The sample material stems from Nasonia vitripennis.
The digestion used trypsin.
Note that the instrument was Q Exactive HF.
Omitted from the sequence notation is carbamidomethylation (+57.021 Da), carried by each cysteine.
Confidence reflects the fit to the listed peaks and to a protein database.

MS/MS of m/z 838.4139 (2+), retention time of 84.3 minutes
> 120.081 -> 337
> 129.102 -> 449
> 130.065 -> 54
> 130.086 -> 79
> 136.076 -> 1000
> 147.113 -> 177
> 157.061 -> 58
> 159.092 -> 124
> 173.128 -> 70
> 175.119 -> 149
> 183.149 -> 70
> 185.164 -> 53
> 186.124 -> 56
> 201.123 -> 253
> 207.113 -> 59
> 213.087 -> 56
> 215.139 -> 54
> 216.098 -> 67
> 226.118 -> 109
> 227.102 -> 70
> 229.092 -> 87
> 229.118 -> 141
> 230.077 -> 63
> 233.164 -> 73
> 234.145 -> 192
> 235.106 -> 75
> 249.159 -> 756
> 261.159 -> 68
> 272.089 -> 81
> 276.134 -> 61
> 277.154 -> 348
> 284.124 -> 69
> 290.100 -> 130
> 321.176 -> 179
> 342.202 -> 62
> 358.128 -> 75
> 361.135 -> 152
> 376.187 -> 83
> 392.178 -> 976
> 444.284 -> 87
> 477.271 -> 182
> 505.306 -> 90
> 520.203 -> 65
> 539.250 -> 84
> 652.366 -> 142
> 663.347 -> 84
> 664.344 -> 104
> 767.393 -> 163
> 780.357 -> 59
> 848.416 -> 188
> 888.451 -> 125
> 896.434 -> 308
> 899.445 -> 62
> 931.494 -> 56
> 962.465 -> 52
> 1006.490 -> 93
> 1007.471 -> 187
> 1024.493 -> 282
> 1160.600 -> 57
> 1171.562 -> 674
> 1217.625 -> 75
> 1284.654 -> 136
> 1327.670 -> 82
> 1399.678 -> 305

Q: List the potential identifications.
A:
1. YLDIFQEDFLASSK (99%)

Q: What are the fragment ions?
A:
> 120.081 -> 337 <Imm-F>
> 129.102 -> 449 <y1-H2O>
> 130.065 -> 54 <?>
> 130.086 -> 79 <y1-NH3>
> 136.076 -> 1000 <Imm-Y>
> 147.113 -> 177 <y1>
> 157.061 -> 58 <?>
> 159.092 -> 124 <?>
> 173.128 -> 70 <?>
> 175.119 -> 149 <?>
> 183.149 -> 70 <?>
> 185.164 -> 53 <?>
> 186.124 -> 56 <?>
> 201.123 -> 253 <int. LD-CO>
> 207.113 -> 59 <?>
> 213.087 -> 56 <?>
> 215.139 -> 54 <?>
> 216.098 -> 67 <?>
> 226.118 -> 109 <?>
> 227.102 -> 70 <?>
> 229.092 -> 87 <?>
> 229.118 -> 141 <int. LD>
> 230.077 -> 63 <?>
> 233.164 -> 73 <int. IF-CO>
> 234.145 -> 192 <y2>
> 235.106 -> 75 <?>
> 249.159 -> 756 <a2>
> 261.159 -> 68 <int. IF>
> 272.089 -> 81 <?>
> 276.134 -> 61 <int. FQ>
> 277.154 -> 348 <b2>
> 284.124 -> 69 <?>
> 290.100 -> 130 <?>
> 321.176 -> 179 <y3>
> 342.202 -> 62 <int. LDI>
> 358.128 -> 75 <?>
> 361.135 -> 152 <?>
> 376.187 -> 83 <int. DIF>
> 392.178 -> 976 <b3>
> 444.284 -> 87 <?>
> 477.271 -> 182 <?>
> 505.306 -> 90 <?>
> 520.203 -> 65 <int. FQED>
> 539.250 -> 84 <?>
> 652.366 -> 142 <y6>
> 663.347 -> 84 <?>
> 664.344 -> 104 <?>
> 767.393 -> 163 <y7>
> 780.357 -> 59 <?>
> 848.416 -> 188 <?>
> 888.451 -> 125 <?>
> 896.434 -> 308 <y8>
> 899.445 -> 62 <?>
> 931.494 -> 56 <?>
> 962.465 -> 52 <?>
> 1006.490 -> 93 <y9-H2O>
> 1007.471 -> 187 <y9-NH3>
> 1024.493 -> 282 <y9>
> 1160.600 -> 57 <?>
> 1171.562 -> 674 <y10>
> 1217.625 -> 75 <?>
> 1284.654 -> 136 <y11>
> 1327.670 -> 82 <?>
> 1399.678 -> 305 <y12>

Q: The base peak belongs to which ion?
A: The ion Imm-Y accounts for m/z 136.076: the immonium ion of tyrosine.

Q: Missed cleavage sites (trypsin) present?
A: Count: 0.

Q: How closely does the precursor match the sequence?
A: The calculated m/z is 838.4143, so the error is -0.5 ppm.

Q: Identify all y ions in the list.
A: y1, y2, y3, y6, y7, y8, y9, y10, y11 and y12.